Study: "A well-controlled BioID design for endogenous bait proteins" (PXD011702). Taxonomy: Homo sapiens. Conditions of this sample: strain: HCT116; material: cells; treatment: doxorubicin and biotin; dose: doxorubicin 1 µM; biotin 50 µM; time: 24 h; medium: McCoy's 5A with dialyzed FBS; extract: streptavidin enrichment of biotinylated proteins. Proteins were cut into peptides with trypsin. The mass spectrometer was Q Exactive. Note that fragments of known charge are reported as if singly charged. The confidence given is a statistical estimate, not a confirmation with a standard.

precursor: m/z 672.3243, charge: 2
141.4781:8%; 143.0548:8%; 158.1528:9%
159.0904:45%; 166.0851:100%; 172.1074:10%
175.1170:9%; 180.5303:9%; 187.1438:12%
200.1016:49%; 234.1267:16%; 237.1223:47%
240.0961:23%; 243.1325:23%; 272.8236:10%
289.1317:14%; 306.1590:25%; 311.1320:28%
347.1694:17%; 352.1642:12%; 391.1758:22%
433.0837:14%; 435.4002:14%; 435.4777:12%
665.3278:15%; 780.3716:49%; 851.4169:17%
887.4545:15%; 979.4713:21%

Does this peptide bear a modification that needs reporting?
No, there is none to report.

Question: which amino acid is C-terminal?
Phenylalanine, written F.

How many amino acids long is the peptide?
The peptide is 11 residues long.

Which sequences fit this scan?
WFGFLEAQQAF - 99%

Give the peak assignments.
[(159.0904, "immonium W"), (166.0851, "y1"), (172.1074, "int AQ-CO"), (200.1016, "int AQ"), (237.1223, "y2"), (243.1325, "int LE"), (306.1590, "a2"), (347.1694, "y3-H2O"), (352.1642, "int FGF"), (391.1758, "b3"), (780.3716, "b6"), (851.4169, "b7"), (979.4713, "b8")]